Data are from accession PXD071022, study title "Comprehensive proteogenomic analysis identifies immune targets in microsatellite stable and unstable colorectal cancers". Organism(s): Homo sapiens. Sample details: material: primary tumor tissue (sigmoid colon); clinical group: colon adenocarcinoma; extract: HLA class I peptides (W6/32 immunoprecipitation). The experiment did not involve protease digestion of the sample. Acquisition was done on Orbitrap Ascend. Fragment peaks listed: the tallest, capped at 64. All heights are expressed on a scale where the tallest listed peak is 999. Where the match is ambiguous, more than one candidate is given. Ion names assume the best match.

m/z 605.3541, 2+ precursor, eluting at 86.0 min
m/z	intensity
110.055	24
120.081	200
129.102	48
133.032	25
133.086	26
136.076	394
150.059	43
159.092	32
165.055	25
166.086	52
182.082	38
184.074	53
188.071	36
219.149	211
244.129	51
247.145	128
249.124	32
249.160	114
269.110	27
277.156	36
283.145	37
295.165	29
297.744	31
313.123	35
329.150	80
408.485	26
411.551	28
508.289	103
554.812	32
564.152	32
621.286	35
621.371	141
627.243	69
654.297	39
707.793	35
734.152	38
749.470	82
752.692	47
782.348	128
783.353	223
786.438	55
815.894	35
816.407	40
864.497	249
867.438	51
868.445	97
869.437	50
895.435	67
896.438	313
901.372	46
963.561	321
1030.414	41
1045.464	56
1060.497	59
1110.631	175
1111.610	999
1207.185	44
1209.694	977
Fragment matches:
ion	m/z
y1 +F	166.086
y4 +VSR	508.289
y5 +L	621.371
y6 +K	749.470
y7 +D	864.497
y8 +V	963.561
y9 +F	1110.631
b2 +VF	247.145
a2	219.149
precursor	1209.694
immonium F	120.081
Possible peptides: {"VFVDKLVSRF": "99%"}
Modified residues: none; Calculated mass: 1208.6917 Da; Error: +1.6 ppm; Matched intensity: 40%; Bond coverage: 7 of 9; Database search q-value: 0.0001; Protein match: Transmembrane protein 131 (TMEM131, Q92545); Position in protein: 876-885; Measured neutral mass: 1208.694 Da